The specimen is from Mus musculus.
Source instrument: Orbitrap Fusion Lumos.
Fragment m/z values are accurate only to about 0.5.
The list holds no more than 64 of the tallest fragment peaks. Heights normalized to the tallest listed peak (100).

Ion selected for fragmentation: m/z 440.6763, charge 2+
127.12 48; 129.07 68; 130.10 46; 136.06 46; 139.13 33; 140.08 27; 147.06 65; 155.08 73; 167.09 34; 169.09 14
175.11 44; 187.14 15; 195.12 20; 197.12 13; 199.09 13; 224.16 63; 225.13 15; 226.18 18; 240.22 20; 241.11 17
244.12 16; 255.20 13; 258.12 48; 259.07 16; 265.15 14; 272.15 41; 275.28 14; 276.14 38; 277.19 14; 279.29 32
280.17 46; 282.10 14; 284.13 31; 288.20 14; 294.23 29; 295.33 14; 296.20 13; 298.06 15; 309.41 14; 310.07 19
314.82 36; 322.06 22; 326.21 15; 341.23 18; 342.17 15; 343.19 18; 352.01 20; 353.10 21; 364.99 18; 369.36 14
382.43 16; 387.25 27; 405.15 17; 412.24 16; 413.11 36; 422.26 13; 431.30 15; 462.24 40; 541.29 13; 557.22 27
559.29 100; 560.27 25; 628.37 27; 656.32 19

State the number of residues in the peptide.
Residue count: 8.

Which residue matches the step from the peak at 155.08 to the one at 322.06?
A residue mass of 167.00, that of serine (S) with phosphorylation, matches the observed gap of 166.98.

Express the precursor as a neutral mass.
Subtract 1.00728 from the m/z and multiply the result by 2: 879.338 Da.

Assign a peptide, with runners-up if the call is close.
GPS(+79.97)PGEEK
Estimated probability: 99%

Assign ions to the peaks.
  127.12 a2
  129.07 y1-H2O
  147.06 y1
  155.08 b2
  224.16 b3-H3PO4
  276.14 y2
  280.17 y5++
  314.82 y6-H3PO4++
  322.06 b3
  405.15 y3
  412.24 y7++
  462.24 y4
  541.29 y5-H2O
  559.29 y5
  560.27 y5 M+1
  628.37 y6-H3PO4

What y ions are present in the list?
y1, y2, y3, y4, y5 and y7.

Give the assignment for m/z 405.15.
Assignment for m/z 405.15: y3, i.e. the last 3 residues (EEK), charge 1+.

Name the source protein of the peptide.
Brefeldin A-inhibited guanine nucleotide-exchange protein 3 (Arfgef3, Q3UGY8), residues 1734 to 1741.

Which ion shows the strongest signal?
The peak at m/z 559.29 is y5: the last 5 residues (PGEEK), charge 1+.